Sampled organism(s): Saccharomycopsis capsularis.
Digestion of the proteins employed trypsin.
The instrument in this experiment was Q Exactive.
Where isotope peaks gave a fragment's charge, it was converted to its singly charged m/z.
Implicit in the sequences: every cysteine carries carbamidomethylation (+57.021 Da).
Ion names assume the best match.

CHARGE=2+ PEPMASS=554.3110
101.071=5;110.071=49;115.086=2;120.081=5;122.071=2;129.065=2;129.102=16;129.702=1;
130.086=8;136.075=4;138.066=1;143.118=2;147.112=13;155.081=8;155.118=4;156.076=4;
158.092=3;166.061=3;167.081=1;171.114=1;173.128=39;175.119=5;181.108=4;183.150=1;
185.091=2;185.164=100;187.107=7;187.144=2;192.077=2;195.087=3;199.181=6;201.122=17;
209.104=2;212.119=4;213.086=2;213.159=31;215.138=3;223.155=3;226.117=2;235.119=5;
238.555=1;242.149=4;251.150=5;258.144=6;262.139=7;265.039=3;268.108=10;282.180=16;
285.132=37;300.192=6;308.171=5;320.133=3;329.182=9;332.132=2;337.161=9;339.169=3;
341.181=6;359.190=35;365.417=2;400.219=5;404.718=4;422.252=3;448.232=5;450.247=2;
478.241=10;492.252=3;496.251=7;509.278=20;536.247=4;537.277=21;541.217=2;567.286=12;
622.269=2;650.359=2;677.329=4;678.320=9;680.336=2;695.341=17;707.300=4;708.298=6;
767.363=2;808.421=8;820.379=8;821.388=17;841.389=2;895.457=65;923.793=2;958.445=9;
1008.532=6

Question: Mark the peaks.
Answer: 147.112: y1, 262.139: y2, 359.190: y3, 496.251: y4, 567.286: y5, 695.341: y6, 808.421: y7, 404.718: y7^2, 895.457: y8, 448.232: y8^2, 1008.532: y9, 213.159: b2, 300.192: b3, 129.102: y1-H2O, 130.086: y1-NH3, 341.181: y3-H2O, 478.241: y4-H2O, 677.329: y6-H2O, 678.320: y6-NH3, 339.169: y6-H2O^2, 282.180: b3-H2O, 185.164: a2, 173.128: LS-CO internal, 181.108: AH-CO internal, 185.091: PD-CO internal, 201.122: LS internal, 209.104: AH internal, 213.086: PD internal, 235.119: HP internal, 242.149: IQ internal, 329.182: SIQ internal, 337.161: QAH internal, 400.219: SIQA internal, 450.247: IQAH internal, 101.071: immonium Q, 110.071: immonium H

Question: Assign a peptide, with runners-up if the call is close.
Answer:
  VLSIQAHPDK (0.99)

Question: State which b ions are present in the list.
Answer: b2 and b3.

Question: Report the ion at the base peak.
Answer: m/z 185.164 = a2; the first 2 residues (VL), charge 1+, minus CO.